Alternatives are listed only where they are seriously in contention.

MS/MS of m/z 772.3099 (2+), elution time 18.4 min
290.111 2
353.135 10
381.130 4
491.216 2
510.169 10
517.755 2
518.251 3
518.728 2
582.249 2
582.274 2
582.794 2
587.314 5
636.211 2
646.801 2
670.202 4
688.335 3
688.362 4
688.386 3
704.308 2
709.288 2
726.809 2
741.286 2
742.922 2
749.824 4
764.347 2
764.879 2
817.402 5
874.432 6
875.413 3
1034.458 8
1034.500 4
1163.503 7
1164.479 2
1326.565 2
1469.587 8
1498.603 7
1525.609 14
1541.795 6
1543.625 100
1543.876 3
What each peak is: 587.314 -> y5; 688.362 -> y6; 817.402 -> y7; 874.432 -> y8; 1034.458 -> y9; 1163.503 -> y10; 582.249 -> y10^2; 1326.565 -> y11; 381.130 -> b2; 510.169 -> b3; 670.202 -> b4; 353.135 -> a2; 1543.625 -> precursor
Peptide matches:
  (+57.02)-C(+57.02)YEC(+57.02)GETGHFAR, fairly high
Mods: carbamidomethylation on the N-terminus, carbamidomethylation on C1 and carbamidomethylation on C4 | Molecular formula: C63H90N20O22S2 | Theoretical neutral mass: 1542.5980 Da | Error: +4.7 ppm | Share of listed intensity explained: 65% | Cleavages seen: 7 of 11 | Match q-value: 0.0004 | Precursor neutral mass: 1542.605 Da | Residues whose order the peaks leave open: G8-R12

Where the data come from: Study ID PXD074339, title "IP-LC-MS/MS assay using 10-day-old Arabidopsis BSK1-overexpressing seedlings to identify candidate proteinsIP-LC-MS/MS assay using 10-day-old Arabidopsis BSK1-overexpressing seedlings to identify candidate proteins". The sample under study is from Arabidopsis thaliana. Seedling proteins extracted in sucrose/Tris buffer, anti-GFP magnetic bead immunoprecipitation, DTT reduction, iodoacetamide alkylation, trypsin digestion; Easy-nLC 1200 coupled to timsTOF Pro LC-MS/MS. Conditions of this sample: material: seedlings; time: 10 days; extract: anti-GFP immunoprecipitation. Proteins were digested with trypsin. Run on timsTOF Pro, fragmented with CID.